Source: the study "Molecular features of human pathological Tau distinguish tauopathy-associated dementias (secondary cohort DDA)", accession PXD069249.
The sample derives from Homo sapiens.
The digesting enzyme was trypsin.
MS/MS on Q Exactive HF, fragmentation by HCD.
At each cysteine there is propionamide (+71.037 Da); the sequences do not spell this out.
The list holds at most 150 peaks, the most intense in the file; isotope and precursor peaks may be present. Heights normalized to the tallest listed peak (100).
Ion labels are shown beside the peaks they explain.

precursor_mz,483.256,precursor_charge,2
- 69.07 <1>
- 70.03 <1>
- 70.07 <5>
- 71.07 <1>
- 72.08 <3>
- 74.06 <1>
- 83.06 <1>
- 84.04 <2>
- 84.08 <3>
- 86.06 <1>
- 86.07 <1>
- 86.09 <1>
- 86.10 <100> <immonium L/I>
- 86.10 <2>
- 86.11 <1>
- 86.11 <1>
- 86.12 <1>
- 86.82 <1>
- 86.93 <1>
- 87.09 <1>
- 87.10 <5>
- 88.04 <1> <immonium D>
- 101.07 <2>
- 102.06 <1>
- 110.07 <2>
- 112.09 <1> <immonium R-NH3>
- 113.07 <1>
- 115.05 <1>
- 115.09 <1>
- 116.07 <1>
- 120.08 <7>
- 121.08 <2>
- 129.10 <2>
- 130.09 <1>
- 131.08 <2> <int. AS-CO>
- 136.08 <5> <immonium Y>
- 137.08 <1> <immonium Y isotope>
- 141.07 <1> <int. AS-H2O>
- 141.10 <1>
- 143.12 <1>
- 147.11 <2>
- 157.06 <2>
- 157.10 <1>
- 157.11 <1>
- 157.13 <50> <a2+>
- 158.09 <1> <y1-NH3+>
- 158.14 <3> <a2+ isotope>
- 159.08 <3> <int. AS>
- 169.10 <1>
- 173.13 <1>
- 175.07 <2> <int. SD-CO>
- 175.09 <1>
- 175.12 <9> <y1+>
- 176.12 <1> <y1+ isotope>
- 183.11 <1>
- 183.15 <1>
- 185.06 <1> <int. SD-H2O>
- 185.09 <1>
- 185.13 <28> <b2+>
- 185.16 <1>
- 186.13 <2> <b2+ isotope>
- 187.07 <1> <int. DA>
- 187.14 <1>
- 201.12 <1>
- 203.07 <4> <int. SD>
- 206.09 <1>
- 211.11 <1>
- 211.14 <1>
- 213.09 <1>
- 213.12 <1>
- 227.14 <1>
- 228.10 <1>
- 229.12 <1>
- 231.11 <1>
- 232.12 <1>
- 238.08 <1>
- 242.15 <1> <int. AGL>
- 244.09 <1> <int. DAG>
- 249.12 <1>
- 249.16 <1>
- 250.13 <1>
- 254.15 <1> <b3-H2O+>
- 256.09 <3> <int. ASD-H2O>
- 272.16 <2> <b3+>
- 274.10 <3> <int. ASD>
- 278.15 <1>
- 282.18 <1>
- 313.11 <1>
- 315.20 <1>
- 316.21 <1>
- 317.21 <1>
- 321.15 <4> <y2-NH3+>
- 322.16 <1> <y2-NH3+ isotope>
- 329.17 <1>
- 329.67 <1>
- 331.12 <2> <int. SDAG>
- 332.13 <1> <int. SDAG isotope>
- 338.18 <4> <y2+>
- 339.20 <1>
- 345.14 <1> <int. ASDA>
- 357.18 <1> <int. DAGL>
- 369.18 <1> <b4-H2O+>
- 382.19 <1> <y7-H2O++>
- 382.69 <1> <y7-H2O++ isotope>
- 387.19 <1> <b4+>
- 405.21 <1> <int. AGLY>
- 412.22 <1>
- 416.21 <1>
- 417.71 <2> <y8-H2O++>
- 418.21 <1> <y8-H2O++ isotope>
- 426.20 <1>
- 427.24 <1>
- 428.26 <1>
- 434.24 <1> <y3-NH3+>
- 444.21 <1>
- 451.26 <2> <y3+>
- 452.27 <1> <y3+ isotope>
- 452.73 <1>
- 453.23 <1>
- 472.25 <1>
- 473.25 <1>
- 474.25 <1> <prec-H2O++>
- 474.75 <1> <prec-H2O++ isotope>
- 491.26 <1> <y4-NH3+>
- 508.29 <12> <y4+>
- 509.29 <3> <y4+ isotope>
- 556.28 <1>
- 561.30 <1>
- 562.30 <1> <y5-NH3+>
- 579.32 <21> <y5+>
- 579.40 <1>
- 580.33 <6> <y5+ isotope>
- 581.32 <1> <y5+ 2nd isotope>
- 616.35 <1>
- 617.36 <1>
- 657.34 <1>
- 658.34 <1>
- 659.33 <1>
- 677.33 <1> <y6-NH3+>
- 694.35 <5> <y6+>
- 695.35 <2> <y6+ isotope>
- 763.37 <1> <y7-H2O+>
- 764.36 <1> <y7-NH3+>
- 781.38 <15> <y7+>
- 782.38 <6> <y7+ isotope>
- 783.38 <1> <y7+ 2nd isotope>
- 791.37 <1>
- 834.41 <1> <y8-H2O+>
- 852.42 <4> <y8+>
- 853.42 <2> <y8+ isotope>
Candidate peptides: {"LASDAGLYR": "almost certain, 99%"}
Elemental formula: C42H68N12O14
Monoisotopic mass: 964.4978 Da
Backbone bonds with an ion: 8 of 8
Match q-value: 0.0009
Source protein: Versican core protein (VCAN, P13611)
Protein positions: 121-129
Species: Homo sapiens
Observed mass: 964.497 Da